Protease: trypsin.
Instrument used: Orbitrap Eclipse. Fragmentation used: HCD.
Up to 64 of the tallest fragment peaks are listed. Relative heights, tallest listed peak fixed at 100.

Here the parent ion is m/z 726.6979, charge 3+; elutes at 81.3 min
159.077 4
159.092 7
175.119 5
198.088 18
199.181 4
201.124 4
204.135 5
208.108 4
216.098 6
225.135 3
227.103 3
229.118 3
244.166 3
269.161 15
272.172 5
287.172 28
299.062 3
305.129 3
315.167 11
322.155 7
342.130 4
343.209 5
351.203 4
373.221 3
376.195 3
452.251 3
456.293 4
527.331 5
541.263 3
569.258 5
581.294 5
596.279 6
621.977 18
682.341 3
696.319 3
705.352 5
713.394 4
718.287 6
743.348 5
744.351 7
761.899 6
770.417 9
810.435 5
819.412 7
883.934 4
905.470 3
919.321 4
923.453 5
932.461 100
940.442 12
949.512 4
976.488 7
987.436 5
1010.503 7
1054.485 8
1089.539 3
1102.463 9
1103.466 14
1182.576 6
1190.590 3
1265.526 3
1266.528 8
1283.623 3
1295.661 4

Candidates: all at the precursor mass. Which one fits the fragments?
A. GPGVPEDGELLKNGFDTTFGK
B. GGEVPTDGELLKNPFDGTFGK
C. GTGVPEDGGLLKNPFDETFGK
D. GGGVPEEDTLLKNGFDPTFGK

Final answer: C, GTGVPEDGGLLKNPFDETFGK.

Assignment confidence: firm, 99%
Ions assigned: 204.135 (y2), 351.203 (y3), 452.251 (y4), 581.294 (y5), 696.319 (y6), 940.442 (y8), 1054.485 (y9), 1182.576 (y10), 1295.661 (y11), 761.899 (y14^2), 819.412 (y15^2), 883.934 (y16^2), 932.461 (y17^2), 1010.503 (y19^2), 159.077 (b2), 216.098 (b3), 315.167 (b4), 541.263 (b6), 923.453 (y17-H2O^2), 198.088 (b3-H2O), 287.172 (a4), 1089.539 (parent^2), 227.103 (PE internal), 342.130 (PED internal), 569.258 (PEDGGL internal)
Probable co-eluting peptide: MDTDLETMDLDQGGEALAPR, charge 3, m/z 726.66; its peaks: 175.119 (y1), 272.172 (y2), 343.209 (y3), 456.293 (y4), 527.331 (y5), 713.394 (y7), 770.417 (y8)